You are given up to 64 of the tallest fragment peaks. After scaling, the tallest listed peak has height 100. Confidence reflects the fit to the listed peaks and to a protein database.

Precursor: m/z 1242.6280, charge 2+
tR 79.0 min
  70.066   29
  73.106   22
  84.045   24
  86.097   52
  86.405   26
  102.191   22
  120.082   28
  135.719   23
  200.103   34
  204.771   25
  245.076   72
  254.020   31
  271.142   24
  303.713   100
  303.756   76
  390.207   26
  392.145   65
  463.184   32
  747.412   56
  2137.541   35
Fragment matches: 390.207 = y4 | 747.412 = y7 | 245.076 = b2 | 392.145 = b3 | 463.184 = b4 | 200.103 = internal AQ | 271.142 = internal AQA | 70.066 = imm P | 84.045 = imm E-H2O | 86.097 = imm L/I | 120.082 = imm F
Interpretation: DEFAQALQAADTVYLTPIFGSAR (weak)
Precursor neutral mass: 2483.241 Da

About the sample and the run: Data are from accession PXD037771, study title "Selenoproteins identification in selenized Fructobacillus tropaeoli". Material from Fructobacillus tropaeoli was analysed. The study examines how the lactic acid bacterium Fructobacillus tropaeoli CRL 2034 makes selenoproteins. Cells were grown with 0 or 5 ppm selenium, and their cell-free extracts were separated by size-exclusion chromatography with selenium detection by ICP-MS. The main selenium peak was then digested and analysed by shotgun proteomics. Sample details: strain: CRL 2034; material: cell-free extract; medium: MRSf; time: 24 h growth; extract: size-exclusion chromatography selenium peak fraction, trypsin digest. Cleaved with trypsin. Instrument = Q Exactive HF; fragmentation = HCD.